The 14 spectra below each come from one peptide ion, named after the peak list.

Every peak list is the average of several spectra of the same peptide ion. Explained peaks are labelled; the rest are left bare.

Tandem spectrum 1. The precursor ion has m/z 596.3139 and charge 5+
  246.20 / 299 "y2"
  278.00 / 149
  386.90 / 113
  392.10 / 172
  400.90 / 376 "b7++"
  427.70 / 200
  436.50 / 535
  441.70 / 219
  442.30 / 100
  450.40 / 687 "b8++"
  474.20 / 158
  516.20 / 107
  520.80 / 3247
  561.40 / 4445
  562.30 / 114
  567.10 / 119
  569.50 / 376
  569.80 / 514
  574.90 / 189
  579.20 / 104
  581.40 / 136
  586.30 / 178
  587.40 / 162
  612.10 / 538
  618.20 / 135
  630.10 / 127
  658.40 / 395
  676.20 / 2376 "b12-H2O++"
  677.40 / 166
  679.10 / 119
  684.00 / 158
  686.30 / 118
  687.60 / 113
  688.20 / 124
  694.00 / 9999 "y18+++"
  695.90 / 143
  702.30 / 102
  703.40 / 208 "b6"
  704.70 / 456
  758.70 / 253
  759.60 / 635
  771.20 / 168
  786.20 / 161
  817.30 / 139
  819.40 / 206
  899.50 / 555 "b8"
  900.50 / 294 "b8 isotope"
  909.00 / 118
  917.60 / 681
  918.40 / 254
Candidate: YNALKIPVPEDKYTALVDAEEKEDVK, fairly high, 90%
Mods: none
Species: Rattus norvegicus
Order not fixed by the main ion series: Y1-I6, P9-D24, V25-K26

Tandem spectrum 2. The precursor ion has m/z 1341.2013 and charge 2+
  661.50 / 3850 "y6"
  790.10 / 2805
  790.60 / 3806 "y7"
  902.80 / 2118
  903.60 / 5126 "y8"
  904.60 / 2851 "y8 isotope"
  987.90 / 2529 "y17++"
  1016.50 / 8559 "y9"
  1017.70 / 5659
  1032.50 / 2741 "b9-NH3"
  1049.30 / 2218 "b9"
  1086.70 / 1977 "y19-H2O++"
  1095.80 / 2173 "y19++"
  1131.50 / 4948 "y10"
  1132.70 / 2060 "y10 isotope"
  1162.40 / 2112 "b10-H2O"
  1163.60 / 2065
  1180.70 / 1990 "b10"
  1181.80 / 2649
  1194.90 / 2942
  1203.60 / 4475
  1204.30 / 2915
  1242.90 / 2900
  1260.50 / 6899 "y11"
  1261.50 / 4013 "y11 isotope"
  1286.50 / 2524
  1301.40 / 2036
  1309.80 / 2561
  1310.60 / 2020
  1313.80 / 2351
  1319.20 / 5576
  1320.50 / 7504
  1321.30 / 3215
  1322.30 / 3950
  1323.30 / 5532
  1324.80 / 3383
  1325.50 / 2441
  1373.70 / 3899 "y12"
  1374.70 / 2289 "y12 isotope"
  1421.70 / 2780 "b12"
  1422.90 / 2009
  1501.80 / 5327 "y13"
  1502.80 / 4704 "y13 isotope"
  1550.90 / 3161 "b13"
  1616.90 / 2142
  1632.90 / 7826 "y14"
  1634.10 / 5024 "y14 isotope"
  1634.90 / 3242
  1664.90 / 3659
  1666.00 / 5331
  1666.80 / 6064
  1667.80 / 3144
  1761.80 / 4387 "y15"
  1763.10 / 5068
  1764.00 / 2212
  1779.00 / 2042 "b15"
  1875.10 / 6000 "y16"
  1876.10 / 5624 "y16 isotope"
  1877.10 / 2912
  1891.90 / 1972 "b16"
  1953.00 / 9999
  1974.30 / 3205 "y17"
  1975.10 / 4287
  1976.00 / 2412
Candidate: YITNTDVLEMKLEDILESINSIK, high, 99%
Mods: none
Species: Rattus norvegicus
Order not fixed by the main ion series: Y1-N4, T5-D6, S18-K23

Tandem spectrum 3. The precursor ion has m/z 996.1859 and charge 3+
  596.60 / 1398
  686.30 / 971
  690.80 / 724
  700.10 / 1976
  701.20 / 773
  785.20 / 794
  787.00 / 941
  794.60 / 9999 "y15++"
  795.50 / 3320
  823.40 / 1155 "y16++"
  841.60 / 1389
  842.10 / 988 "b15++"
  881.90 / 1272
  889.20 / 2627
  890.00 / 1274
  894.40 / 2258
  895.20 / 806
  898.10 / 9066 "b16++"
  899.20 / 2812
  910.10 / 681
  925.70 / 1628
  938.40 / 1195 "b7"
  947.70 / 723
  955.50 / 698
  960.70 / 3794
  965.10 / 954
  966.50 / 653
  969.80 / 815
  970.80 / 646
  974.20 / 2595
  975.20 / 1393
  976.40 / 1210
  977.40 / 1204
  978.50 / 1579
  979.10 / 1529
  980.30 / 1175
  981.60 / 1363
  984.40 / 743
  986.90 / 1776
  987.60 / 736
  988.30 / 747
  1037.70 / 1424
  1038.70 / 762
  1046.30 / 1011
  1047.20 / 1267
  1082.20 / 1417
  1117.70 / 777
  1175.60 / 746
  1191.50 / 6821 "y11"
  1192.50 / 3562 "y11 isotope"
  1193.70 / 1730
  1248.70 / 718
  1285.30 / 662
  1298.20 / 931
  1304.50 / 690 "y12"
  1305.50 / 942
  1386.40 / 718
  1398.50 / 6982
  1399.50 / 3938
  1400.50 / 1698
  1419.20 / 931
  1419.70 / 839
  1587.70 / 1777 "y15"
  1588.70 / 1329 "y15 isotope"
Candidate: YPHLQWLYGALGLAVIGVSSC[Carbamidomethyl]VVPAC[Carbamidomethyl]R, fairly high, 90%
Mods: carbamidomethylation on C21 and carbamidomethylation on C26
Species: Rattus norvegicus
Order not fixed by the main ion series: Y1-L7, Y8-L11, L13-V15, G17-R27

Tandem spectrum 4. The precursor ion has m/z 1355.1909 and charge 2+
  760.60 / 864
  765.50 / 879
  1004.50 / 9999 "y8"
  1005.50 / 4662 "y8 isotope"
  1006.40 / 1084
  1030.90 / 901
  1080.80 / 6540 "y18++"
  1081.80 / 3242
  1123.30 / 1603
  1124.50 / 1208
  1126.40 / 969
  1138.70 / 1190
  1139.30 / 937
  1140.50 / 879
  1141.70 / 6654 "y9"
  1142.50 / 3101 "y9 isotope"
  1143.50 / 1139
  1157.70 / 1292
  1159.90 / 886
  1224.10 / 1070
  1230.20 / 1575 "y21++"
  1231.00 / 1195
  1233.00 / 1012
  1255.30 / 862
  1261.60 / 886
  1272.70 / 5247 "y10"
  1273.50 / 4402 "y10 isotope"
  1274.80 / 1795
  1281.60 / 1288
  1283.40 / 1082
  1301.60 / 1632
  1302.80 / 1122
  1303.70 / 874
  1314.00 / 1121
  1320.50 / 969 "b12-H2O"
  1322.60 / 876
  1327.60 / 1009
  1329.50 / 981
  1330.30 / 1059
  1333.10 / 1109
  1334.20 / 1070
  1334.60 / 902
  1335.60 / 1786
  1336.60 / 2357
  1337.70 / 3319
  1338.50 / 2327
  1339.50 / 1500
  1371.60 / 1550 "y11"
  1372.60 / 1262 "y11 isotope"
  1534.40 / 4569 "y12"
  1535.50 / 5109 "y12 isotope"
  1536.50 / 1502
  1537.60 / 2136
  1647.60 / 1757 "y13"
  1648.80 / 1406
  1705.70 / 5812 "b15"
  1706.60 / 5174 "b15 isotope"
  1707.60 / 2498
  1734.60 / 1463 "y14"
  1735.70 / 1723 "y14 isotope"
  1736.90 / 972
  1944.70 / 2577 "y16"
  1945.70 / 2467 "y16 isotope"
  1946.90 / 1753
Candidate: YSALDTNPLSLYVMHPFWNTIVK, high, 99%
Mods: none
Order not fixed by the main ion series: Y1-S2, A3-D5, T6-N7, P8-L9, P16-K23

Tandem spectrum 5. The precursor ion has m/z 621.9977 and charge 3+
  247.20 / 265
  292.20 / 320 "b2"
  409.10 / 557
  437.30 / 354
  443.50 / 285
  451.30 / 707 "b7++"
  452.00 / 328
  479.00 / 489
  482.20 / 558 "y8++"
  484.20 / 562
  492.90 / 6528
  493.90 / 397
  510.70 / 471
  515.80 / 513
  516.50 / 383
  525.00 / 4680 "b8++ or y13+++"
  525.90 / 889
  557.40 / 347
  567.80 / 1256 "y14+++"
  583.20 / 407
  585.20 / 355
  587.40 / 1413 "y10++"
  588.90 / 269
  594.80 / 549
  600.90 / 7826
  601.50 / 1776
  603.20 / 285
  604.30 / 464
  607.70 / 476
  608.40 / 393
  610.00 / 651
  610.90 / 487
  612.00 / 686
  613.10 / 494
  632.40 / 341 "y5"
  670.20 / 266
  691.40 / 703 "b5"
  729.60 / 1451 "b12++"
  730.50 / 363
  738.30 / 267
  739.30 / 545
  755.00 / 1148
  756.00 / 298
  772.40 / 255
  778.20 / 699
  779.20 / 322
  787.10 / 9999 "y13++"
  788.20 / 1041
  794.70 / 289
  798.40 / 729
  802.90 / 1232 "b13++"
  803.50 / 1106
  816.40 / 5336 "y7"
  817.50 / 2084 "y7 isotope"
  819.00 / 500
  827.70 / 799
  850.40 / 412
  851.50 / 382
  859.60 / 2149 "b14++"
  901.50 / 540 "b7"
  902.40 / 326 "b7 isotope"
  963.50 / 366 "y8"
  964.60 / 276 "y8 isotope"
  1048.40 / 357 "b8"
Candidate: YKNREPLM[Oxidation]PSPQFIK, high, 99%
Mods: oxidation on M8
Species: Rattus norvegicus
Order not fixed by the main ion series: N3-E5, P6-L7, P9-S10, P11-Q12

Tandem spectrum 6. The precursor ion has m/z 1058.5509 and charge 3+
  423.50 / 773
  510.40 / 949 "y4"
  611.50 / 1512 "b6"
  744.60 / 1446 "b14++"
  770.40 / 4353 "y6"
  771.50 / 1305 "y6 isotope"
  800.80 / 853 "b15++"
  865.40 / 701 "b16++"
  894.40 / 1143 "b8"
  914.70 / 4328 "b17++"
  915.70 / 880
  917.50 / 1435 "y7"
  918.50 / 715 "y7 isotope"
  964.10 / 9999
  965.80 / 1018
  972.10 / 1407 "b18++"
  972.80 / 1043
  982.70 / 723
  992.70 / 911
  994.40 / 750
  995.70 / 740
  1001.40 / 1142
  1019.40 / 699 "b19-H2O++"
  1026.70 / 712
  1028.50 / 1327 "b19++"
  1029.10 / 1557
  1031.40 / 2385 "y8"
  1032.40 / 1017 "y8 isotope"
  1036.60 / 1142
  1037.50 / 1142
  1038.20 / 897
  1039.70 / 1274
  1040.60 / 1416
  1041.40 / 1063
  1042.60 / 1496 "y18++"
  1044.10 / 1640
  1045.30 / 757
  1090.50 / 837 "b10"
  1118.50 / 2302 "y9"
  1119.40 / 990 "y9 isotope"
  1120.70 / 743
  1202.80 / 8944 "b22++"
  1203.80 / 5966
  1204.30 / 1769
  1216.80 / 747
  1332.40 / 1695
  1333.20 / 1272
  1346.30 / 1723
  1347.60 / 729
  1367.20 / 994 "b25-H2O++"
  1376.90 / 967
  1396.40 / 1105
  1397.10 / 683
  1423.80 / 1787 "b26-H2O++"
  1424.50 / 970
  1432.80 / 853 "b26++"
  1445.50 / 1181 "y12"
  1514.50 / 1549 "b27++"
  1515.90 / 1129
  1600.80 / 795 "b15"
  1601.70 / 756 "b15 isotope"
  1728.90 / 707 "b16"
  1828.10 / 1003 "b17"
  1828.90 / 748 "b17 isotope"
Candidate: YPPGPVPWPVLGNLLQVDLSNM[Oxidation]PYSLYK, fairly high, 90%
Mods: oxidation on M22
Species: Rattus norvegicus
Order not fixed by the main ion series: Y1-V6, P7-W8, P9-V10, L11-L14, P23-Y24, S25-L26

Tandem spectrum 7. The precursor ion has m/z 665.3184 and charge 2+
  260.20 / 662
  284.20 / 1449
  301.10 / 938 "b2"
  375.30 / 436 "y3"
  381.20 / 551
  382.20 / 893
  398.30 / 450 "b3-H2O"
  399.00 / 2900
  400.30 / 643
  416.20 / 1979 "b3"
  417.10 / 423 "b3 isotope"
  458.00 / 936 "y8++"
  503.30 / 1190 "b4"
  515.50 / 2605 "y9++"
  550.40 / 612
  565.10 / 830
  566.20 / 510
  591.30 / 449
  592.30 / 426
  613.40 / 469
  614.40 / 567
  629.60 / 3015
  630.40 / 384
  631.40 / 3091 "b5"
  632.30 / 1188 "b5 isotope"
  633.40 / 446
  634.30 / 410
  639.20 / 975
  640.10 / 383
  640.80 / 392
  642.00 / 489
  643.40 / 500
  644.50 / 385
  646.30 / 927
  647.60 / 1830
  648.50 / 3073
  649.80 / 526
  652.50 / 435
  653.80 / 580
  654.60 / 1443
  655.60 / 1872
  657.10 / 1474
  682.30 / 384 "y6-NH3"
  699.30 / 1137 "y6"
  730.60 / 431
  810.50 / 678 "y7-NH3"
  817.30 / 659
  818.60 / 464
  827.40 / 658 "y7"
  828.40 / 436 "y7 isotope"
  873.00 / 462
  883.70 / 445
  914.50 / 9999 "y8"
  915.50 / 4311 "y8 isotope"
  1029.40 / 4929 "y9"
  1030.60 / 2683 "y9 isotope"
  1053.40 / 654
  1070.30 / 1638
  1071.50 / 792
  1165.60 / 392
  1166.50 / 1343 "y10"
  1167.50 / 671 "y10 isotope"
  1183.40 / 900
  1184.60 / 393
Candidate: YHDSQARPAER, high, 98%
Mods: none
Species: Rattus norvegicus
Order not fixed by the main ion series: A6-P8, A9-R11

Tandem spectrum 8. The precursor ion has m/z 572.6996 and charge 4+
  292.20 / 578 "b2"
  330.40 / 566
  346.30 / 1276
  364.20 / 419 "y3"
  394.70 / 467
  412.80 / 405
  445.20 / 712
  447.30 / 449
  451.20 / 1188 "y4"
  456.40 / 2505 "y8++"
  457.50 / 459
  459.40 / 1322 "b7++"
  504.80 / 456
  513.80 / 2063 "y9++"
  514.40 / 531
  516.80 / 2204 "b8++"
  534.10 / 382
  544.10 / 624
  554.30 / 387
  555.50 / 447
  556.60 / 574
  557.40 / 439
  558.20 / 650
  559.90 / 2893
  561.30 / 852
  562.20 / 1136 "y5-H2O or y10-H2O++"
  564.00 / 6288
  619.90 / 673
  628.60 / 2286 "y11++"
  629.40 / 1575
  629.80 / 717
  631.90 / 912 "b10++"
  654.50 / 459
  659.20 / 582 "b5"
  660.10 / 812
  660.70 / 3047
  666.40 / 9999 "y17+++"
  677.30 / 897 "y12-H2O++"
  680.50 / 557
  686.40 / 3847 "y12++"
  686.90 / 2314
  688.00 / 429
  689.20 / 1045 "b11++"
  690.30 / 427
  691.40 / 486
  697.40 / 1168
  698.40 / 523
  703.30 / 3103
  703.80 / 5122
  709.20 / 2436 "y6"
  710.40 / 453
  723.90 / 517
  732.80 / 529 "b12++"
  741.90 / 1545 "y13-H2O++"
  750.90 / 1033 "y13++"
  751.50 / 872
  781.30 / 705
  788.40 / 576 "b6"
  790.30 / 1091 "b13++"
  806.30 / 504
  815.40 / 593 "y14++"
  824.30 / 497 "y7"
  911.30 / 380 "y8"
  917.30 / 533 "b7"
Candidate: YQDHDEEDDDDSDEESHAH, high, 99%
Mods: none
Order not fixed by the main ion series: Y1-Q2, D3-D5, H17-H19

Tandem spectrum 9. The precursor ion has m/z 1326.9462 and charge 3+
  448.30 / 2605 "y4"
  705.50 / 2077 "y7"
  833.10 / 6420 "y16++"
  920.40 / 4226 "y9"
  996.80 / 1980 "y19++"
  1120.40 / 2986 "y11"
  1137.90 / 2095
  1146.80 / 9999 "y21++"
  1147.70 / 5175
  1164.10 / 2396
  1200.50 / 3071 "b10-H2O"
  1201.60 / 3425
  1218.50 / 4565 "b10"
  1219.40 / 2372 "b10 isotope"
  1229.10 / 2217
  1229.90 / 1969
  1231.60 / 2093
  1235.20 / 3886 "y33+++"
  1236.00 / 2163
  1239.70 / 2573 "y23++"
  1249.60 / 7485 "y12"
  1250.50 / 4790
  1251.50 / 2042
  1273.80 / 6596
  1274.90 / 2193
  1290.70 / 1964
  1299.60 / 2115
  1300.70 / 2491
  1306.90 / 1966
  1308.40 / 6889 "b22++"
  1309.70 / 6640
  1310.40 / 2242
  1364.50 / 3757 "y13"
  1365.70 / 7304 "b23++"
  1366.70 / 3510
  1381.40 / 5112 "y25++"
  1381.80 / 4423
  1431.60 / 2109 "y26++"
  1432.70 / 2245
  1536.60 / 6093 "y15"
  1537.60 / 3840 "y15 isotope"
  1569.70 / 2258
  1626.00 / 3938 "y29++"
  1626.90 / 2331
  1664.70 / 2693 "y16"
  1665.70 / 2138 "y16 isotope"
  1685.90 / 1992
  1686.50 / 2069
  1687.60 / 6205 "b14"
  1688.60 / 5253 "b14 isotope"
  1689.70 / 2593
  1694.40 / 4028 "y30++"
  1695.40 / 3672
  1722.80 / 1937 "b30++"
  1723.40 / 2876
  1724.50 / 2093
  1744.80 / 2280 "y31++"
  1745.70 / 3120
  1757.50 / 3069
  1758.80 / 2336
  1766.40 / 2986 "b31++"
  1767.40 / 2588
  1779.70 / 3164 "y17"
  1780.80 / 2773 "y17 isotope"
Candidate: YLTLTHNC[Carbamidomethyl]NTPWADNWLVDKGDDEAESQGLSPFGK, high, 99%
Mods: carbamidomethylation on C8
Species: Rattus norvegicus
Order not fixed by the main ion series: Y1-L2, T3-L4, N7-N9, P11-W12, A13-D14, N15-W16, L17-V18, G21-D22, A25-E26, S27-Q28, G29-L30, P32-K35

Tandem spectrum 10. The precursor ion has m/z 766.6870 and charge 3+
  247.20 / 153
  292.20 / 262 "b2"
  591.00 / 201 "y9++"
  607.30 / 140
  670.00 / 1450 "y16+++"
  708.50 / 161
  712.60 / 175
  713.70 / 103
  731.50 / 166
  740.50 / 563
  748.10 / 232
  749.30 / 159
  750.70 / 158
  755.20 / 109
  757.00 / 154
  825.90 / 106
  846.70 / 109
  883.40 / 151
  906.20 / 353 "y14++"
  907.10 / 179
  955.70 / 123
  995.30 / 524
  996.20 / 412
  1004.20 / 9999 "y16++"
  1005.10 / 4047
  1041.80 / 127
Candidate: YKPVC[Carbamidomethyl]NQVEC[Carbamidomethyl]HLYMNQSK, fairly high, 90%
Mods: carbamidomethylation on C5 and carbamidomethylation on C10
Order not fixed by the main ion series: Y1-K2, P3-V4, C5-E9, C10-K18

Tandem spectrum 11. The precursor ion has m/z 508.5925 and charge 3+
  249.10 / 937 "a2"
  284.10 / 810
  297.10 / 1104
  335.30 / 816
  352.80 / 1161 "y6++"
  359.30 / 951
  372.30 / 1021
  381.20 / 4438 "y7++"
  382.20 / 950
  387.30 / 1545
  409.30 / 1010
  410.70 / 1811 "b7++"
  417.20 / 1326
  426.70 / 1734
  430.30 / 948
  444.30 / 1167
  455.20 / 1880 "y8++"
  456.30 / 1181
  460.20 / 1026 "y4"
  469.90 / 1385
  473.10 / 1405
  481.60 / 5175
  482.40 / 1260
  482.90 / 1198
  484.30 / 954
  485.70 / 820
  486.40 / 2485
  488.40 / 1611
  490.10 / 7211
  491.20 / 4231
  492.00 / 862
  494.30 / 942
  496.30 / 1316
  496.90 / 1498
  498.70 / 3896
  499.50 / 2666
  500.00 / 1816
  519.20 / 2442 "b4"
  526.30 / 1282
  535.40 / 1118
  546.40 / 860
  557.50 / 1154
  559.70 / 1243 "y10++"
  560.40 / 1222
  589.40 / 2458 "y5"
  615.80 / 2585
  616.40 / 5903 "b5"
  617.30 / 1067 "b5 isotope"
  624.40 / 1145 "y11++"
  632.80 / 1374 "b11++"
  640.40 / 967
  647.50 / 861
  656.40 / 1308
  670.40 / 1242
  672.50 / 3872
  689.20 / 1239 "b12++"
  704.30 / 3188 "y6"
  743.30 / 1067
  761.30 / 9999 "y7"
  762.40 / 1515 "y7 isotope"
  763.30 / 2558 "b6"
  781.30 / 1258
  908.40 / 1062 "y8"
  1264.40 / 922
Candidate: YIELPFGDEEALK, high, 99%
Mods: none
Species: Rattus norvegicus
Order not fixed by the main ion series: Y1-I2, E10-A11

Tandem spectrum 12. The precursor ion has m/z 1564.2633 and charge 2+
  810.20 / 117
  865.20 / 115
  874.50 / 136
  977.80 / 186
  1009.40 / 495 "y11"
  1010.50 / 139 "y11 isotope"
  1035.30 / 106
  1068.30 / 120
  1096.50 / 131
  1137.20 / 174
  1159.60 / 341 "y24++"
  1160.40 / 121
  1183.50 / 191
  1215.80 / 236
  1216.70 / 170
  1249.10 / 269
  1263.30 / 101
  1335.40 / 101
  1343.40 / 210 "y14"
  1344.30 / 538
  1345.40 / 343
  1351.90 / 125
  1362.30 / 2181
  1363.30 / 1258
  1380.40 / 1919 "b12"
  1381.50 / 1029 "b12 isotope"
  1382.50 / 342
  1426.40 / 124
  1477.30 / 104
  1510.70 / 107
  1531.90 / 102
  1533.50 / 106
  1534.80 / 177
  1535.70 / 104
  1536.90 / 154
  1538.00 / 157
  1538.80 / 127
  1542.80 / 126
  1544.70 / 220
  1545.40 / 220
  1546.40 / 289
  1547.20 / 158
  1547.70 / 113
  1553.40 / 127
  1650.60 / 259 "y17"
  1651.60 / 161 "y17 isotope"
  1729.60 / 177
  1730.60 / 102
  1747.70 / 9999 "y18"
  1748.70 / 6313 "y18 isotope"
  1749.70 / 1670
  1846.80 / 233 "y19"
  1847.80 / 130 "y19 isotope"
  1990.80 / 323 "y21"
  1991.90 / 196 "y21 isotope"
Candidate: YLSWFLPTEGSVPPPLC[Carbamidomethyl]SSPGGSSPSPAPR, fairly high, 90%
Mods: carbamidomethylation on C17
Order not fixed by the main ion series: Y1-L6, P7-E9, G10-S11, P14-L16, C17-S19, P20-R30

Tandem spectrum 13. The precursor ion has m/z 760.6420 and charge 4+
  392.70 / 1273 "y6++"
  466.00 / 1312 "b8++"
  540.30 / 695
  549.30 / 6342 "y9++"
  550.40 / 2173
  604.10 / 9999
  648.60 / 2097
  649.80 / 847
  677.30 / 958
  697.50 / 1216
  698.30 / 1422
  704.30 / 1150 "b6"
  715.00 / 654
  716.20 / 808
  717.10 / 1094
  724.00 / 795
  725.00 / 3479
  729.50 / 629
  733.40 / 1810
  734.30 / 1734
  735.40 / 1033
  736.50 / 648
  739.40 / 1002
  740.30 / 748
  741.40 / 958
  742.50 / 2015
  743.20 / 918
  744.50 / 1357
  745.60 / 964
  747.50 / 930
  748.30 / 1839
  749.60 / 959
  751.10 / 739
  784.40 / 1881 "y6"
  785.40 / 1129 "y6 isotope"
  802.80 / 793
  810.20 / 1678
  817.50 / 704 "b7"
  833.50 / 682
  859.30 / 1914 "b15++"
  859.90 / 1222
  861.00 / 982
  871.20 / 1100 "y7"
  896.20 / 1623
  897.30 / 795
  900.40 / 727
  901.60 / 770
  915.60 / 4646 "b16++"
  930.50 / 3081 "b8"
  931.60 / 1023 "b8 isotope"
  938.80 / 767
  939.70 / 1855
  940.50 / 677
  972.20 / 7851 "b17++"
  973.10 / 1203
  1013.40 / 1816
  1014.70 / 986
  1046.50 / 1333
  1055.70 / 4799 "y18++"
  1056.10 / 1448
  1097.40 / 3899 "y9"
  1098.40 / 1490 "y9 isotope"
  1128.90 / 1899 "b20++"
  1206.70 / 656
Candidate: YKGQQVLIPGFNIEELLPESPGEYYR, fairly high, 90%
Mods: none
Order not fixed by the main ion series: Y1-V6, P9-E15, P18-E19, P21-R26

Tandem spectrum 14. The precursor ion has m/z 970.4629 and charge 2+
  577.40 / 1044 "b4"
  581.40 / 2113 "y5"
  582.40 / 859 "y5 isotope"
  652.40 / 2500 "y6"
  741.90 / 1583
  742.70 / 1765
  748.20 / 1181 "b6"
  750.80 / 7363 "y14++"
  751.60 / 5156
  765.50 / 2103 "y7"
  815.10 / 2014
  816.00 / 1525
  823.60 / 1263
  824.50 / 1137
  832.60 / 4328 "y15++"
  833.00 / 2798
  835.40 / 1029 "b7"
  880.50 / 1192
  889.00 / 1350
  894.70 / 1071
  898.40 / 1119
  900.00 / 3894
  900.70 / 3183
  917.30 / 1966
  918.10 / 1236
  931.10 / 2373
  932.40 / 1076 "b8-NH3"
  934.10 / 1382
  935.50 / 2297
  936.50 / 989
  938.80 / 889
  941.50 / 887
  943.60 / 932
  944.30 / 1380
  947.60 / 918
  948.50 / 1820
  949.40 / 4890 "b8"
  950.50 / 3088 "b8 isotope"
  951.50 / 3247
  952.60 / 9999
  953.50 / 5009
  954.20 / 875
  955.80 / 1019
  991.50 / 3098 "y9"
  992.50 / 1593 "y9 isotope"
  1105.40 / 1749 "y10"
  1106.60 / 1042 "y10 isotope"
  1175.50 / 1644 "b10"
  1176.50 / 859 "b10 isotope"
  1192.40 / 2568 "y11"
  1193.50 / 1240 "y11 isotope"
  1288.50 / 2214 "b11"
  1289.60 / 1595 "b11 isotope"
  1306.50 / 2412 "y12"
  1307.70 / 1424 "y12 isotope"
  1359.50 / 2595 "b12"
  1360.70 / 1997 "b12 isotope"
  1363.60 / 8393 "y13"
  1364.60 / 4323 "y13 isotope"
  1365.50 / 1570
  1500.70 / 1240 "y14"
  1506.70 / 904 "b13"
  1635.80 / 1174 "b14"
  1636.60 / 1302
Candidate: YLYHGNSNPELAFESAK, high, 99%
Mods: none
Order not fixed by the main ion series: Y1-L2, P9-E10, S15-K17

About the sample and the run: The sample was obtained from Rattus norvegicus. Tandem mass spectra were obtained by CID. Fragment masses are of low resolution, good to about 0.5 m/z.